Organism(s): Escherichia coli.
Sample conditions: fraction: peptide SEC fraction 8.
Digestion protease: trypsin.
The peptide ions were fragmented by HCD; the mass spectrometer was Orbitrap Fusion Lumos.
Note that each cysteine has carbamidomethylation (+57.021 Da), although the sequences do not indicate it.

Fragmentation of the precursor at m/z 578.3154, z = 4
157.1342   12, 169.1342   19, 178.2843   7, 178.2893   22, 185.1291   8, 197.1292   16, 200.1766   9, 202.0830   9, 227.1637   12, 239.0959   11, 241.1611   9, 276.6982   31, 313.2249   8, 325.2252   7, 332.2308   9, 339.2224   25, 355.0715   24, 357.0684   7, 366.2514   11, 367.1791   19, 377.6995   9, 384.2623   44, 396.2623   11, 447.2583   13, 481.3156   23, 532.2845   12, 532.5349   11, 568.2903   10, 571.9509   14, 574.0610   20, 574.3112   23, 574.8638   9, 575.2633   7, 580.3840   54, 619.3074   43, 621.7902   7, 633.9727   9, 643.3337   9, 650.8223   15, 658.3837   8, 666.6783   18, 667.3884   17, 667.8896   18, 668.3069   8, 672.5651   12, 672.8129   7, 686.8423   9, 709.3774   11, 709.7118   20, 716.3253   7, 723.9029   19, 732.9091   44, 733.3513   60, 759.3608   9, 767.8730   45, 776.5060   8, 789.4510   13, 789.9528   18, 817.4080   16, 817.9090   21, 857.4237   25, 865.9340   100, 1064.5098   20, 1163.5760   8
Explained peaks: 332.2308: y3 | 447.2583: y4 | 619.3074: y6 | 733.3513: y7 | 367.1791: y7++ | 1064.5098: y10 | 1163.5760: y11 | 650.8223: y12++ | 767.8730: y14++ | 817.4080: y15++ | 865.9340: y16++ | 666.6783: y19+++ | 709.3774: y20+++ | 532.2845: y20++++ | 185.1291: b2 | 313.2249: b3 | 384.2623: b4 | 481.3156: b5 | 241.1611: b5++ | 580.3840: b6 | 339.2224: b7++ | 776.5060: b8 | 667.3884: b13++ | 732.9091: b14++ | 789.4510: b15++ | 716.3253: y7-NH3 | 759.3608: y14-NH3++ | 857.4237: y16-NH3++ | 366.2514: b4-H2O | 658.3837: b13-H2O++ | 723.9029: b14-H2O++ | 157.1342: a2 | 574.0610: parent-NH3++++ | 169.1342: int. PV-CO | 197.1292: int. PV | 396.2623: int. KAPV | 568.2903: int. PVYAH | 532.5349: y20++++ isotope | 574.3112: parent-NH3++++ isotope | 667.8896: b13++ isotope | 709.7118: y20+++ isotope | 789.9528: b15++ isotope | 817.9090: y15++ isotope
ID: ALKAPVPVYAHVSMINGDDGKK
Est. probability: 99%
Modified residues: none; Precursor mass error: +5.3 ppm; Cleavages seen: 16 of 21; Organism: Escherichia coli; Order not fixed by the main ion series: A1-L2, Y9-A10, G17-D18, G20-K22